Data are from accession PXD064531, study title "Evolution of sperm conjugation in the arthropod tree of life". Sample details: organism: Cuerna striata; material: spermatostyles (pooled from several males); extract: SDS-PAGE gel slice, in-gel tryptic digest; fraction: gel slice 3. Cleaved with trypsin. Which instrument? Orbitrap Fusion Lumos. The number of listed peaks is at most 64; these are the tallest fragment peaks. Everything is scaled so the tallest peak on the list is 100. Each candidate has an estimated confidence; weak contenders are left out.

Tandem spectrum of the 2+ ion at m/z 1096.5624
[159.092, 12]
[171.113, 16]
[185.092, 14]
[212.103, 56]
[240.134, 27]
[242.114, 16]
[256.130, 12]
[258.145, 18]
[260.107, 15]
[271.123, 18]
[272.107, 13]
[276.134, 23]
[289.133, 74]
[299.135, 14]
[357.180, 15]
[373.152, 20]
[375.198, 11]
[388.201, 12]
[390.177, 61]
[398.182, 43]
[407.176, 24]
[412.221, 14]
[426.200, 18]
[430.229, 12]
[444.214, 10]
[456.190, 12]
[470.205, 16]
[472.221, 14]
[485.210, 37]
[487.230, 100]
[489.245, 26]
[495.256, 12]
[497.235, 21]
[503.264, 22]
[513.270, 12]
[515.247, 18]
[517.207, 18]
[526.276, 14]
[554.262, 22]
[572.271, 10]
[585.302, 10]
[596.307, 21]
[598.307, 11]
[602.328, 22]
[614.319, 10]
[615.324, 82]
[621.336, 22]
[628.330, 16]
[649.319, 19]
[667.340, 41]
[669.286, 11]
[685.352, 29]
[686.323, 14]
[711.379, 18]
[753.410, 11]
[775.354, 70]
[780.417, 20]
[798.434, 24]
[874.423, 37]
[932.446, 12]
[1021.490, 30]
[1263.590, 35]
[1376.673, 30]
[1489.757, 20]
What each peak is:
* 159.092 = W immonium
* 171.113 = b2
* 212.103 = internal-PN
* 240.134 = b3-H2O
* 258.145 = b3
* 260.107 = internal-VC(+57.02)
* 276.134 = y2
* 289.133 = internal-C(+57.02)K
* 373.152 = y3-NH3
* 388.201 = internal-VC(+57.02)K
* 390.177 = y3
* 398.182 = internal-PNW
* 407.176 = internal-FVC(+57.02)
* 412.221 = b5-H2O
* 430.229 = b5
* 470.205 = y4-NH3
* 487.230 = y4
* 489.245 = internal-NQFV
* 503.264 = internal-LNQF
* 513.270 = b6-H2O
* 526.276 = internal-KPNW
* 614.319 = b7-H2O
* 615.324 = y5
* 685.352 = b8-H2O
* 775.354 = y6
* 798.434 = b9-H2O
* 874.423 = y7
* 1021.490 = y8
* 1263.590 = y10
* 1376.673 = y11
* 1489.757 = y12
Proposed peptide: GISATTTALLNQFVC(+57.02)KPNWA (0.99)
Modified residues: carbamidomethylation on C15; Chemical formula: C98H154N26O29S; Precursor error: +0.3 ppm; Intensity explained: 64%; Observed mass: 2191.110 Da; Specificity: one end was not made by the enzyme; Stretches of unproven order: G1-I2, A4-T5, T6-A8, N11-Q12, W19-A20